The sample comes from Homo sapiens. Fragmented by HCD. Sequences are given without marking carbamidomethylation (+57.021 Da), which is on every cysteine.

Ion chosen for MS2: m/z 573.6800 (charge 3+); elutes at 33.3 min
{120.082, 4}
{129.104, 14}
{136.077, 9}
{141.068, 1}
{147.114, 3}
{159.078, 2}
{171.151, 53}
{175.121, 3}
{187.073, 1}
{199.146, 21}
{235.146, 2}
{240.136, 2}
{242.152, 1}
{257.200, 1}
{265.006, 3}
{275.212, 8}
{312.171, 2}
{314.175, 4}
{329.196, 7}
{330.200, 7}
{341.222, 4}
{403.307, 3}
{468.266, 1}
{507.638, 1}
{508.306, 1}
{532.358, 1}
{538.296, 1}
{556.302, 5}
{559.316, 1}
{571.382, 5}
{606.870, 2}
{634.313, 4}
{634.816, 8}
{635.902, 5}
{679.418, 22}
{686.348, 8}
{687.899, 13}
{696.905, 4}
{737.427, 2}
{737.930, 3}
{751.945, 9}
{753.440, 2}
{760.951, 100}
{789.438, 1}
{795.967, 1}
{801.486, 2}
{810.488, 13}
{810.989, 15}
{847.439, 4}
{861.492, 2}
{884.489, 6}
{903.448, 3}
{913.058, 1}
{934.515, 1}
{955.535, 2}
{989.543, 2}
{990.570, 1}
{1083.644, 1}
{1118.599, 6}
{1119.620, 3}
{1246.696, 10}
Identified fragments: y1 at 147.114; y2 at 275.212; y3 at 403.307; y9(2+) at 571.382; y10(2+) at 635.902; y11(2+) at 679.418; y12(2+) at 760.951; y12(3+) at 507.638; y13(2+) at 810.488; b2 at 199.146; y1-H2O at 129.104; y2-H2O at 257.200; y12-H2O(2+) at 751.945; y13-H2O(2+) at 801.486; a2 at 171.151; int(IQ) at 242.152; imm. Y at 136.077; y13(2+) M+1 at 810.989
Peptide call: VVYSEVRIIQEKKK
Posterior probability: 99%
Mods: none
Elemental formula: C78H135N21O22
Monoisotopic mass: 1718.0091 Da
Share of listed intensity explained: 67%
Backbone bonds with an ion: 8 of 13
Source protein: Fc receptor-like protein 5 (FCRL5, Q96RD9)
Organism: Homo sapiens
Measured neutral mass: 1718.018 Da
Residues the ladder does not order: V6-E11